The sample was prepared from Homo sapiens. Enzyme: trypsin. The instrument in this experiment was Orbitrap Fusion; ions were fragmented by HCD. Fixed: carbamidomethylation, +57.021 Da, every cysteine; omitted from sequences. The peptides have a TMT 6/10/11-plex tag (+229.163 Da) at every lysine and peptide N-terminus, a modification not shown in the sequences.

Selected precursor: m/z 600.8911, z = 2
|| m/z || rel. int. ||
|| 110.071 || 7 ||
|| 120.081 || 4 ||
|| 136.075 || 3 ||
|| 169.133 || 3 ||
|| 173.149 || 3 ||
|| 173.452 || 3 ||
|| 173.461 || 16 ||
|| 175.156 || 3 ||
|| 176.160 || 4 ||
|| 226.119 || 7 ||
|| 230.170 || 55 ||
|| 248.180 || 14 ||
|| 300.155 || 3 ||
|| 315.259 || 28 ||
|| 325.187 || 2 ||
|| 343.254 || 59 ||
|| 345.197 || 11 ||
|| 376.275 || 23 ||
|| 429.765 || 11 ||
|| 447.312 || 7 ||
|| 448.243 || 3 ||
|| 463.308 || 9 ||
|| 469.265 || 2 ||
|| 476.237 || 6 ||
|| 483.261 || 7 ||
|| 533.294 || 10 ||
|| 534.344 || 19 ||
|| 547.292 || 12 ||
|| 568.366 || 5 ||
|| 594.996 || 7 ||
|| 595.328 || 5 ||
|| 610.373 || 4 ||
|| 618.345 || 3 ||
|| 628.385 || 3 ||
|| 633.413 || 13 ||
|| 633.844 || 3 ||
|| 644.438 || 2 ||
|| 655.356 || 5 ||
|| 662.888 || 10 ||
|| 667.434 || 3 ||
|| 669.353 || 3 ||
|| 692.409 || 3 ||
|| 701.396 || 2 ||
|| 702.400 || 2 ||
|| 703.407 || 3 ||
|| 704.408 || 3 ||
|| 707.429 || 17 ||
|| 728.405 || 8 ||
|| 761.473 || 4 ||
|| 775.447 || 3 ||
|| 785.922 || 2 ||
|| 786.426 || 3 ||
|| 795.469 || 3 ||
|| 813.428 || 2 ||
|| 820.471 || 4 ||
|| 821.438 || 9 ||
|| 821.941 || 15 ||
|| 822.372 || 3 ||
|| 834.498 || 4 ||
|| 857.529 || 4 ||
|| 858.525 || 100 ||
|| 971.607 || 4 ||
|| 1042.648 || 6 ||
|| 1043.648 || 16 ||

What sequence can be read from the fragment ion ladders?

With m/z 600.8911 and charge 2+, the precursor has a neutral mass of 1199.768 Da.

y series read C-terminus first; origin at water plus a proton (19.018):
y1 376.275: +357.257 = K(+229.16)
y2 447.312: +71.037 = A
y3 534.344: +87.032 = S
y4 633.413: +99.069 = V
y5 761.473: +128.060 = Q
y6 858.525: +97.052 = P
Delta mass, final y ion to intact peptide (MH+): 342.25 = L/I with the terminal +229.16

b series, read from the N-terminus, beginning at a proton (1.007):
b1 343.254: +342.247 = L/I with the terminal +229.16
b3 568.366: +225.112 = a mass that would fit P + Q
b4 667.434: +99.068 = V
Step from the final b ion to the whole peptide (MH+ - H2O): 515.33 = a gap, left open

It matches LPQVSAK, which is 1199.764 Da by calculation. The masses do not tell L from I, so that choice is not read from the ladders.

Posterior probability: 99%
Annotated peaks: int. PQ at 226.119, cleaved tag at 230.170, a1 at 315.259, int. PQV at 325.187, b1 at 343.254, y1 at 376.275, y6^2 at 429.765, y2 at 447.312, y3 at 534.344, b3 at 568.366, y4 at 633.413, b4 at 667.434, y5 at 761.473, y6 at 858.525